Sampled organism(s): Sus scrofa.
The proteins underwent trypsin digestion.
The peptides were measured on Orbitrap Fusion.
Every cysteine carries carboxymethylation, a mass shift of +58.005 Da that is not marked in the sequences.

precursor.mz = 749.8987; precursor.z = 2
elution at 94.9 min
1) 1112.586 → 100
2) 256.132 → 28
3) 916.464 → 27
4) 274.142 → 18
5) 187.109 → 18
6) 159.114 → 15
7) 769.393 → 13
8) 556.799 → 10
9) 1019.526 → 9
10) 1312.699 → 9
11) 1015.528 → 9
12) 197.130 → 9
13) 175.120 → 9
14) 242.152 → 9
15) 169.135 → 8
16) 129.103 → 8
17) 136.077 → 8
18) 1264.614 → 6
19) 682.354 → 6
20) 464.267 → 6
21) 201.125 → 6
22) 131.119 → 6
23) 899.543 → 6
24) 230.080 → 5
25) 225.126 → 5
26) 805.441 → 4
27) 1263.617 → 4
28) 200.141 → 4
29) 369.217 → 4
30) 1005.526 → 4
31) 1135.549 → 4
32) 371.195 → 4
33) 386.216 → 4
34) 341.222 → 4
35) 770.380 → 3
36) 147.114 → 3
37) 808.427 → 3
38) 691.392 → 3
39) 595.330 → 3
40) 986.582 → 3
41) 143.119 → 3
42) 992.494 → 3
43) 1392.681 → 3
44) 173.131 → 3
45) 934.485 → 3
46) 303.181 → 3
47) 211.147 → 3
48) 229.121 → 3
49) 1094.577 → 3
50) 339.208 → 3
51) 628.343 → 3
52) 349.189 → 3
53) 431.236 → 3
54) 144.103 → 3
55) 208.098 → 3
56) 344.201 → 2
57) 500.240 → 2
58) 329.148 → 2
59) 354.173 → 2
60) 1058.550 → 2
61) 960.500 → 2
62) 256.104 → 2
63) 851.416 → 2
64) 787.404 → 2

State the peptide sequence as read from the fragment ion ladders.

With a charge of 2+, the precursor at m/z 749.8987 amounts to 1497.783 Da as a neutral molecule.

From the C-terminus, the y series, with water plus one proton (19.018) as its origin:
y1 175.120: +156.102 = R
y3 349.189: +174.069 = maybe S + S
y5 595.330: +246.141 = a gap consistent with F + V
y6 682.354: +87.024 = S
y7 769.393: +87.039 = S
y8 916.464: +147.071 = F
y9 1015.528: +99.064 = V
y10 1112.586: +97.058 = P
y12 1312.699: +200.113 = a gap consistent with L/I + S, or T + V
Between the last y ion and the whole peptide (MH+): 186.09 = a gap consistent with W, or S + V

b fragments, read from the N-terminus, starting with one proton (1.007):
b2 187.109: +186.102 = a gap consistent with S + V
b3 274.142: +87.033 = S

Between the cleavages of b 274.142 and y 1112.586, by the precursor mass: 113.07 = L/I

Together the steps give {186.102}SLPVFSS{246.141}{174.069}R, with each open stretch written as its mass. Mass does not tell L from I, so L stands for either.

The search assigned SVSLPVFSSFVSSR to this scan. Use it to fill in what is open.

Gap 186.102 -> SV (186.100)
Gap 246.141 -> FV (246.137)
Gap 174.069 -> SS (174.064)
Whole peptide: calculated 1497.783 Da, measured 1497.783.

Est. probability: 99%
Peak assignments: y1 175.12 | y3 349.19 | y5 595.33 | y6 682.35 | y7 769.39 | y8 916.46 | y9 1015.53 | y10 1112.59 | y10++ 556.80 | y12 1312.70 | b2 187.11 | b3 274.14 | y4-NH3 431.24 | y10-H2O 1094.58 | b3-H2O 256.13 | b4-H2O 369.22 | a2 159.11 | internal PV-CO 169.14 | internal SL-CO 173.13 | internal PV 197.13 | internal SL 201.13 | internal LP 211.15 | internal PVF 344.20